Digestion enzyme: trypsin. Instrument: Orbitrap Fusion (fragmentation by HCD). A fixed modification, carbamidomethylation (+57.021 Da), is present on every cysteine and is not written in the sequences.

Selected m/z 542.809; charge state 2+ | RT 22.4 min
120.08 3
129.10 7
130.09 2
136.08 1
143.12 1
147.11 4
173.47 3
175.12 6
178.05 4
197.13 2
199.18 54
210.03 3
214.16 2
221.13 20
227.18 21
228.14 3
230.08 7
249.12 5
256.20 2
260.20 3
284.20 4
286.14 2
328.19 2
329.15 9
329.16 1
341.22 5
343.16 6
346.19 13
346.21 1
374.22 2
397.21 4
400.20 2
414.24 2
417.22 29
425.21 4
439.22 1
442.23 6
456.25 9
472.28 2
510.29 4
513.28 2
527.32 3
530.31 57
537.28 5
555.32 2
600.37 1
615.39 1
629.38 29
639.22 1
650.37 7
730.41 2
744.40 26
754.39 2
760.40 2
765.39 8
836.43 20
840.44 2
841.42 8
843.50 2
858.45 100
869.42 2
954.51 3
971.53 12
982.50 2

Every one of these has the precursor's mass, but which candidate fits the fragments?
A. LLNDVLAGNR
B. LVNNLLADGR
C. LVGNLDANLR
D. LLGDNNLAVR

A fits best. Per candidate, the matched b and y ions number 12 for A, 2 for B, 2 for C and 5 for D.

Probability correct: 99%
Peak identities:
175.12: y1
199.18: a2
227.18: b2
228.14: int LN
230.08: int ND
284.20: int VLA
328.19: int DVL
329.15: int NDV
329.16: y3-NH3
341.22: b3
343.16: int LND
346.19: y3
400.20: y4-NH3
417.22: y4
439.22: b4-NH3
442.23: int LNDV
456.25: b4
513.28: y5-NH3
527.32: a5
530.31: y5
555.32: b5
629.38: y6
744.40: y7
840.44: y8-H2O
841.42: y8-NH3
858.45: y8
954.51: y9-NH3
971.53: y9
Probable second peptide in the scan: TFADLYAQR [z=2] - b2 249.12, y3 374.22, y4 537.28, y5 650.37, y6 765.39, y7 836.43